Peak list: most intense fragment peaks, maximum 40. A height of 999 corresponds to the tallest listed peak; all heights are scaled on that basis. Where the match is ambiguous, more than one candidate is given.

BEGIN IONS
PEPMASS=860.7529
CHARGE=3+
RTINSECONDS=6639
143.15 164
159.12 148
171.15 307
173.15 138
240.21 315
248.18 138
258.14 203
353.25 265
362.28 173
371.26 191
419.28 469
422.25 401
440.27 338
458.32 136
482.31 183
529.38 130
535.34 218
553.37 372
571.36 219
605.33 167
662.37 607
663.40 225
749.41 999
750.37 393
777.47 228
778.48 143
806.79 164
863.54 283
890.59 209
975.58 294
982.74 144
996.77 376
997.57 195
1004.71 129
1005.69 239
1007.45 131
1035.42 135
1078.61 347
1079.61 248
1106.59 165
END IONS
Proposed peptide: VASISLPTS[+27.9949]CASAGTQCLISGWGNTK 10% / VASISLPTSCAS[+27.9949]AGTQCLISGWGNTK 10% / VASISLPTSCASAGT[+27.9949]QCLISGWGNTK 5% / VASISLPT[+27.9949]SCASAGTQCLISGWGNTK 5% / none of these 70%
Measured neutral mass: 2579.237 Da
Peak assignments (first sequence): 749.41 -> y7; 662.37 -> y6; 419.28 -> y4; 750.37 -> y7 iso1; 553.37 -> b6-H2O; 1078.61 -> y10; 440.27 -> b5-H2O; 240.21 -> b3-H2O; 171.15 -> b2; 975.58 -> y9; 353.25 -> b4-H2O; 1079.61 -> y10 iso1; 1005.69 -> y20++; 663.40 -> y6 iso1; 571.36 -> b6; 258.14 -> b3; 371.26 -> b4; 362.28 -> y3; 605.33 -> y5; 143.15 -> a2; 159.12 -> immonium W; 248.18 -> y2; 458.32 -> b5

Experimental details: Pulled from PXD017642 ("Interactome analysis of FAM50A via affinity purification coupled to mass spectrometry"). Sample source (organism): Homo sapiens. The sample: strain: HEK-293T/17; material: cells, whole-cell extract; extract: streptavidin affinity purification, on-bead tryptic digest. The protease used was trypsin. Fragmentation by HCD; spectra measured on Orbitrap Fusion. MS2 resolution: low (0.5 m/z tolerance).